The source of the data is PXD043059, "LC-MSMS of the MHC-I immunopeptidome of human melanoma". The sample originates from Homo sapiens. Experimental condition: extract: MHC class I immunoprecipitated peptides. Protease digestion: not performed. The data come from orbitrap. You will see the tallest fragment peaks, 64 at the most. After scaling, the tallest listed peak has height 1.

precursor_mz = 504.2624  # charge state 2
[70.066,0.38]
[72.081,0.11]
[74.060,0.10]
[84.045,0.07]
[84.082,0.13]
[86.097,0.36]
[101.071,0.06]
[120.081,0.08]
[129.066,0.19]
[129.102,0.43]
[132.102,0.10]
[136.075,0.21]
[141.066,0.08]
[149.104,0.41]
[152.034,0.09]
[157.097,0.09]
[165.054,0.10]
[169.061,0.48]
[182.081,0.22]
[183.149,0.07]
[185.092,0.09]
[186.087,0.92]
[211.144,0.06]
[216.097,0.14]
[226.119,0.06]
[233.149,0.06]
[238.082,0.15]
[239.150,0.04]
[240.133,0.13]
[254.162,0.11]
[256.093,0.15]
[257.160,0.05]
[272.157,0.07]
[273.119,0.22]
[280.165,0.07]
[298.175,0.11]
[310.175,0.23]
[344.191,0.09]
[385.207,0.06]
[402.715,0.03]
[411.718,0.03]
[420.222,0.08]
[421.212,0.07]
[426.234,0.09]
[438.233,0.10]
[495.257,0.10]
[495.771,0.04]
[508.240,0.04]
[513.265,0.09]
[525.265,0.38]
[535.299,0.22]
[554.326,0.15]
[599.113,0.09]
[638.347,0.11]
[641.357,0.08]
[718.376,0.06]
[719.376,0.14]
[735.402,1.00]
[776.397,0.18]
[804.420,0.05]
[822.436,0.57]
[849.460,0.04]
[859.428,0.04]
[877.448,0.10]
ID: GQSPLSQKY
ID confidence: very strong
Mass error: +1.9 ppm
Matched intensity: 68%
Bonds covered: 7 of 8
Protein: Nuclear receptor-binding factor 2 (NRBF2, Q96F24)
Residues: 111-119
Observed mass: 1006.510 Da
Peak annotations:
* 735.402 = y6
* 186.087 = b2
* 822.436 = y7
* 169.061 = b2-NH3
* 70.066 = immonium P
* 525.265 = y4
* 86.097 = immonium L/I
* 310.175 = y2
* 273.119 = b3
* 182.081 = y1
* 136.075 = immonium Y
* 554.326 = int(PLSQK)
* 256.093 = b3-NH3
* 216.097 = int(QS)
* 84.082 = immonium K-NH3
* 638.347 = y5
* 298.175 = int(SPL)
* 438.233 = y3
* 495.257 = parent-H2O++
* 185.092 = int(SP)
* 344.191 = int(SQK)
* 157.097 = int(SP-CO)
* 426.234 = int(QSPL)
* 420.222 = y3-H2O
* 183.149 = int(PL-CO)
* 280.165 = int(SPL-H2O)
* 421.212 = y3-NH3
* 84.045 = immonium Q-NH3
* 718.376 = y6-NH3
* 211.144 = int(PL)
* 385.207 = int(SPLS)
* 101.071 = immonium Q
* 257.160 = int(QK)
* 804.420 = y7-H2O
* 508.240 = y4-NH3
* 402.715 = y7-H2O++
* 411.718 = y7++